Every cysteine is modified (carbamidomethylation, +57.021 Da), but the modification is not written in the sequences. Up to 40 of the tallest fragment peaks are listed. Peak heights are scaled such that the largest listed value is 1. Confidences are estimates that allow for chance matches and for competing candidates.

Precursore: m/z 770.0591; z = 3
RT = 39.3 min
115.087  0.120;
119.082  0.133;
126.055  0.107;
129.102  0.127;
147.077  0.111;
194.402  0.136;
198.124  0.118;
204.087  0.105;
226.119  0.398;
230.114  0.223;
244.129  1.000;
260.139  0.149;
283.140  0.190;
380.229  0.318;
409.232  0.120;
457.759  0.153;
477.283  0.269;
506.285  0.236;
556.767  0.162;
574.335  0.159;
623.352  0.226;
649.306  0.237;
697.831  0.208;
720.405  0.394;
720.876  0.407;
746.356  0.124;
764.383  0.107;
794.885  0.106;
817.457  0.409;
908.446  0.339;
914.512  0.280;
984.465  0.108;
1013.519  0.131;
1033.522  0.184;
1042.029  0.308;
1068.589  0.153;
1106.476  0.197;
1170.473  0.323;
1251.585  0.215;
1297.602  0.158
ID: PQGPPQQGGHQQGPPPPPPGKPQ
Estimated confidence: secure
Matched intensity: 71%
Bonds covered: 12 of 22
Protein's organism: Homo sapiens
Observed mass: 2307.155 Da
Explained peaks: y1 +Q at 147.08, y2 +P at 244.13, y6 at 623.35, y7 +P at 720.41, y8 +P at 817.46, y8(2+) at 409.23, y9 +P at 914.51, y9(2+) at 457.76, y10(2+) +P at 506.29, y11 +G at 1068.59, y20(2+) at 1013.52, y21(2+) +G at 1042.03, b2 +PQ at 226.12, b3 +G at 283.14, b10 at 984.47, b11(2+) +Q at 556.77, b13 +QG at 1297.60, b13(2+) at 649.31, b14(2+) +P at 697.83, b15(2+) +P at 746.36, b16(2+) +P at 794.89, y21-NH3(2+) at 1033.52, a2 at 198.12, prec-NH3(3+) at 764.38, int. PPGK at 380.23, int. PPPGK at 477.28, int. PPPPGK at 574.34

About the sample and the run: Organism of origin: Homo sapiens. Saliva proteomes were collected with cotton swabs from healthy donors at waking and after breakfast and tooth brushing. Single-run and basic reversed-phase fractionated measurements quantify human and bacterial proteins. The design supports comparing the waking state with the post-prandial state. Sample conditions: material: saliva; clinical group: healthy; fraction: 3. For these spectra the fragmentation method was HCD.